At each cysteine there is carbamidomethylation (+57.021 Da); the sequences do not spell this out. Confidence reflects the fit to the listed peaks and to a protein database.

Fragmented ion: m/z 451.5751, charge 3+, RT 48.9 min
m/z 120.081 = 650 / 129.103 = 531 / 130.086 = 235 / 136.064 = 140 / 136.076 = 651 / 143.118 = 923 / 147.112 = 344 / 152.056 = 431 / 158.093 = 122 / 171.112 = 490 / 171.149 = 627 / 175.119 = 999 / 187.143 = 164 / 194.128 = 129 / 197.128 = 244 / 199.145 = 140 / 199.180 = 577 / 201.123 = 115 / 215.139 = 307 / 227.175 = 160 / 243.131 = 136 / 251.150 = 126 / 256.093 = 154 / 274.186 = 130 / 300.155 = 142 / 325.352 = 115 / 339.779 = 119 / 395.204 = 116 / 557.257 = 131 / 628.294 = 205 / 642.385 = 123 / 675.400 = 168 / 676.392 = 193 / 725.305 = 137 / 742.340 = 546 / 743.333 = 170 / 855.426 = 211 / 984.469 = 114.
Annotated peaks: 175.12 [y1], 557.26 [y4], 628.29 [y5], 742.34 [y6], 855.43 [y7], 984.47 [y8], 199.15 [b2], 158.09 [y1-17], 725.31 [y6-17], 171.15 [a2], 300.16 [int. GLE]
Call: VVGLEINANHMR (prob. 99%)
Precursor error: +0.3 ppm
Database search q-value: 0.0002
Source protein: Thioesterase (PMI1418, B4EX53)
Organism: Proteus mirabilis

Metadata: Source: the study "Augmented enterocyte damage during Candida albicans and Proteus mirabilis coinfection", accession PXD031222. Species listed for the study: Candida albicans and Proteus mirabilis HI4320. Recorded for this sample: strain: HI4320; medium: KBM cell culture medium; treatment: none (unconditioned medium); time: 5 h. The digesting enzyme was trypsin. For these measurements the instrument was Q Exactive HF.